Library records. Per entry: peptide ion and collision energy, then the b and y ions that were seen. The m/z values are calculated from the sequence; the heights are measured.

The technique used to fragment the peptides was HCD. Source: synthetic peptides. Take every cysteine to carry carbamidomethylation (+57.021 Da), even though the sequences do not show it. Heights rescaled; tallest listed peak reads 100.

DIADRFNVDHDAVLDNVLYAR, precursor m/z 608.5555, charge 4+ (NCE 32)
> '175.119','14.0' y1
> '229.118','6.0' b2
> '246.156','11.0' y2
> '261.655','4.0' y4++
> '286.145','2.0' b5++
> '300.155','2.0' b3
> '409.219','70.0' y3
> '522.303','100.0' y4
> '531.801','6.0' y9++
> '592.278','4.0' b10++
> '621.372','7.0' y5
> '649.792','25.0' b11++
> '685.310','48.0' b12++
> '729.355','3.0' b19+++
> '734.844','50.0' b13++
> '791.386','13.0' b14++
> '800.410','1.0' y14++
> '832.395','2.0' b7
> '848.900','38.0' b15++
> '905.921','38.0' b16++
> '931.463','3.0' b8
> '955.456','5.0' b17++
> '963.526','2.0' y8
> '1046.490','6.0' b9
> '1183.549','2.0' b10
> '1298.576','1.0' b11

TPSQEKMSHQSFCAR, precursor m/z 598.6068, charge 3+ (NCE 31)
> '175.119','9.3' y1
> '199.108','22.1' b2
> '246.156','2.3' y2
> '277.131','2.3' y4++
> '286.140','3.5' b3
> '406.187','8.1' y3
> '414.198','4.7' b4
> '453.206','17.4' y7++
> '496.722','7.0' y8++
> '513.737','12.8' b9++
> '543.241','4.7' b5
> '553.255','20.9' y4
> '562.242','10.5' y9++
> '577.767','15.1' b10++
> '621.283','5.8' b11++
> '626.290','25.6' y10++
> '640.287','61.6' y5
> '690.811','29.1' y11++
> '754.840','14.0' y12++
> '768.346','47.7' y6
> '798.356','100.0' y13++
> '810.351','19.8' b14++
> '846.883','23.3' y14++
> '889.408','4.7' b8
> '905.405','7.0' y7
> '992.437','11.6' y8
> '1026.467','3.5' b9
> '1123.477','7.0' y9

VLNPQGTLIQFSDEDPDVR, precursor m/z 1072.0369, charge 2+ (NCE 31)
> '175.119','11.0' y1
> '213.160','22.0' b2
> '274.187','89.0' y2
> '327.203','14.0' b3
> '389.214','2.0' y3
> '424.255','4.0' b4
> '486.267','100.0' y4
> '552.314','3.0' b5
> '601.294','8.0' y5
> '710.383','4.0' b7
> '730.337','14.0' y6
> '823.467','8.0' b8
> '845.364','6.0' y7
> '860.413','2.0' y15++
> '908.939','27.0' y16++
> '932.396','23.0' y8
> '936.551','3.0' b9
> '1079.464','33.0' y9
> '1207.523','39.0' y10
> '1320.607','32.0' y11
> '1433.691','17.0' y12
> '1534.738','8.0' y13
> '1591.760','22.0' y14
> '1719.818','3.0' y15
> '1816.871','12.0' y16

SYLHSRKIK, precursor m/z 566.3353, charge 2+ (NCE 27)
> '147.113','19.0' y1
> '251.103','27.0' b2
> '260.197','15.0' y2
> '364.187','6.0' b3
> '384.746','38.0' y6++
> '436.741','22.0' b7++
> '441.288','50.0' y7++
> '493.283','100.0' b8++
> '501.246','14.0' b4
> '522.819','8.0' y8++
> '544.393','4.0' y4
> '588.278','4.0' b5
> '631.425','36.0' y5
> '744.379','5.0' b6
> '768.484','53.0' y6
> '872.474','16.0' b7
> '881.568','20.0' y7
> '985.558','35.0' b8

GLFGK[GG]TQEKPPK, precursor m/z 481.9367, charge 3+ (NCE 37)
> '147.113','9.0' y1
> '171.113','12.0' b2
> '244.166','41.0' y2
> '341.218','100.0' y3
> '414.235','2.0' y7++
> '469.313','13.0' y4
> '535.304','9.0' y8++
> '563.814','13.0' y9++
> '598.356','6.0' y5
> '637.349','10.0' y10++
> '726.414','7.0' y6
> '827.462','25.0' y7

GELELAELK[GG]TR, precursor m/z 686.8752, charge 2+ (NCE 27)
> '175.119','6.0' y1
> '187.071','14.0' b2
> '276.167','9.0' y2
> '300.155','19.0' b3
> '429.198','25.0' b4
> '472.780','5.0' y7++
> '518.305','23.0' y3
> '537.301','4.0' y8++
> '542.282','8.0' b5
> '593.843','20.0' y9++
> '613.319','6.0' b6
> '631.389','29.0' y4
> '658.364','3.0' y10++
> '742.362','5.0' b7
> '760.431','47.0' y5
> '831.468','100.0' y6
> '855.446','4.0' b8
> '944.552','59.0' y7
> '1073.595','28.0' y8
> '1097.584','3.0' b9
> '1186.679','7.0' y9
> '1198.631','1.0' b10

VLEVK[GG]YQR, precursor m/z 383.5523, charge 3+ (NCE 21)
> '175.119','22.0' y1
> '213.160','53.0' b2
> '303.178','27.0' y2
> '342.202','27.0' b3
> '354.693','45.0' y4++
> '404.227','51.0' y5++
> '466.241','96.0' y3
> '468.749','51.0' y6++
> '525.291','100.0' y7++
> '708.379','35.0' y4
> '807.447','25.0' y5

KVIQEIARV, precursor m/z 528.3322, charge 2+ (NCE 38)
> '228.171','7.0' b2
> '274.187','2.0' y2
> '341.255','4.0' b3
> '345.224','5.0' y3
> '458.309','13.0' y4
> '587.351','21.0' y5
> '715.410','46.0' y6
> '828.494','100.0' y7
> '927.562','38.0' y8

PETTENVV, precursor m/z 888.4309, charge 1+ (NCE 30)
> '227.103','46.0' b2
> '328.150','70.0' b3
> '429.198','38.0' b4
> '558.241','42.0' b5
> '672.284','100.0' b6
> '771.352','61.0' b7

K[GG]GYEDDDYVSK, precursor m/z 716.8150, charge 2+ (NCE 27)
> '147.113','19.0' y1
> '234.145','100.0' y2
> '300.167','28.0' b2
> '333.213','25.0' y3
> '463.230','34.0' b3
> '496.277','22.0' y4
> '592.273','21.0' b4
> '611.304','17.0' y5
> '707.299','19.0' b5
> '726.330','15.0' y6
> '822.326','7.0' b6
> '841.357','34.0' y7
> '937.353','25.0' b7
> '970.400','49.0' y8
> '1100.417','31.0' b8
> '1133.463','69.0' y9
> '1190.485','68.0' y10
> '1199.485','48.0' b9
> '1286.517','12.0' b10

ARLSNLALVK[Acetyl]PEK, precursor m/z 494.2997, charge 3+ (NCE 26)
> '147.113','4.0' y1
> '271.656','3.0' b5++
> '272.160','2.0' y4++
> '276.155','2.0' y2
> '321.695','12.0' y5++
> '328.198','19.0' b6++
> '363.716','16.0' b7++
> '373.208','60.0' y3
> '378.237','19.0' y6++
> '413.755','2.0' y7++
> '420.259','3.0' b8++
> '428.262','2.0' b4
> '542.305','60.0' b5
> '543.314','50.0' y4
> '642.382','66.0' y5
> '655.389','78.0' b6
> '726.426','70.0' b7
> '755.466','100.0' y6
> '826.503','27.0' y7
> '839.510','20.0' b8
> '938.578','3.0' b9

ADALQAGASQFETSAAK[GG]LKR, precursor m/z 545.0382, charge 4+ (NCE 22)
> '187.071','15.0' b2
> '258.108','19.0' b3
> '365.240','1.0' y5++
> '371.193','16.0' b4
> '400.759','2.0' y6++
> '422.238','12.0' y10+++
> '444.275','7.0' y7++
> '464.925','8.0' y11+++
> '493.935','20.0' y12+++
> '494.799','29.0' y8++
> '499.251','20.0' b5
> '517.614','6.0' y13+++
> '536.622','11.0' y14+++
> '559.320','47.0' y9++
> '560.301','33.0' y15+++
> '570.288','11.0' b6
> '602.987','22.0' y16+++
> '627.310','13.0' b7
> '632.854','100.0' y10++
> '640.681','13.0' y17+++
> '664.360','12.0' y18+++
> '696.883','22.0' y11++
> '698.347','13.0' b8
> '702.703','2.0' y19+++
> '740.399','40.0' y12++
> '775.918','12.0' y13++
> '785.379','5.0' b9
> '804.429','24.0' y14++
> '839.947','24.0' y15++
> '903.977','6.0' y16++
> '913.437','8.0' b10
> '1060.506','1.0' b11

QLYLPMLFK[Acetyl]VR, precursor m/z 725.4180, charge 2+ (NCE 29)
> '175.119','1.0' y1
> '242.150','16.0' b2
> '405.213','26.0' b3
> '444.293','2.0' y3
> '466.773','15.0' y7++
> '518.297','4.0' b4
> '523.315','3.0' y8++
> '591.361','5.0' y4
> '704.445','5.0' y5
> '835.486','4.0' y6
> '932.539','100.0' y7
> '1045.623','16.0' y8
> '1208.686','25.0' y9
> '1321.770','1.0' y10

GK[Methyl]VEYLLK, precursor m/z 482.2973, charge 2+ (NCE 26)
> '147.113','77.0' y1
> '200.139','20.0' b2
> '260.197','35.0' y2
> '299.208','13.0' b3
> '352.703','6.0' b6++
> '373.281','4.0' y3
> '428.250','18.0' b4
> '453.787','4.0' y7++
> '536.344','12.0' y4
> '591.314','36.0' b5
> '665.387','10.0' y5
> '704.398','100.0' b6
> '764.455','36.0' y6
> '817.482','75.0' b7